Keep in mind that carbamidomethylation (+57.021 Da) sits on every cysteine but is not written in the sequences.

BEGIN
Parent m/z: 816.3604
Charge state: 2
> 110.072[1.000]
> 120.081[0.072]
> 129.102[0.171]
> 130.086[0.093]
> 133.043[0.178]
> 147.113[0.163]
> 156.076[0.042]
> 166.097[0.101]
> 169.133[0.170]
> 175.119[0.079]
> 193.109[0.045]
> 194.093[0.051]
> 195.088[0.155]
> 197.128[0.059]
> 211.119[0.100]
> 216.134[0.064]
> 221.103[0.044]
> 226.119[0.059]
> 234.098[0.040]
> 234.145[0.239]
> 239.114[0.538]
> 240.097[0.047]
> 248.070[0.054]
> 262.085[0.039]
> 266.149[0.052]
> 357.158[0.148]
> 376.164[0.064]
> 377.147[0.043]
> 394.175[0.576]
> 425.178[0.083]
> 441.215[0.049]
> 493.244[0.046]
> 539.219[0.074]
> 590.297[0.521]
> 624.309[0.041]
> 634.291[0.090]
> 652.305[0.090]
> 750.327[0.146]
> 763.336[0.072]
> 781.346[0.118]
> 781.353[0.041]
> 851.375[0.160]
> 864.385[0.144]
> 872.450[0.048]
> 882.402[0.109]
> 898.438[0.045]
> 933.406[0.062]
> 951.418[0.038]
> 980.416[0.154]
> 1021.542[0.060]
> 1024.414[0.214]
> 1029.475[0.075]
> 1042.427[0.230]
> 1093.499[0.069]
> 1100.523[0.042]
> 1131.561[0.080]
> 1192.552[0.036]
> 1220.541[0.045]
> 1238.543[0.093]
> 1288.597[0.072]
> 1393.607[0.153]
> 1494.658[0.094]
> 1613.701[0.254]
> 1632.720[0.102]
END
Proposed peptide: HTGENLETCPVCSK [firm, 99%]
Mass error: -1.0 ppm; Explained intensity: 79%; Bonds covered: 12 of 13
Peak identities: 110.072 = H immonium, 394.175 = y3, 239.114 = b2, 590.297 = y5, 234.145 = y2, 1042.427 = b9, 1024.414 = b9-H2O, 133.043 = C(cam) immonium, 129.102 = y1-H2O, 169.133 = internal PV-CO, 147.113 = y1, 851.375 = y7, 980.416 = y8, 1393.607 = y12, 357.158 = internal CPV, 750.327 = y6, 864.385 = b8-H2O, 781.346 = b7, 882.402 = b8, 211.119 = a2, 1494.658 = y13, 1238.543 = b11, 130.086 = y1-NH3, 652.305 = b6, 634.291 = b6-H2O, 425.178 = b4, 539.219 = b5, 763.336 = b7-H2O, 1093.499 = y9, 376.164 = y3-H2O, 216.134 = y2-H2O, 197.128 = internal PV, 248.070 = internal CS, 493.244 = y4, 1220.541 = b11-H2O, 221.103 = b2-H2O, 377.147 = y3-NH3, 624.309 = a6, 262.085 = internal TC

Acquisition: The study covers Spodoptera frugiperda and Trichoplusia ni. Sample details: strain: Sf21; material: cells; extract: tryptic peptides, high pH reversed-phase prefractionated; method: MaxQuant Andromeda peak list, HCD FTMS. The proteins were cleaved with trypsin. Charge deconvolution was applied to those fragments whose charge was readable.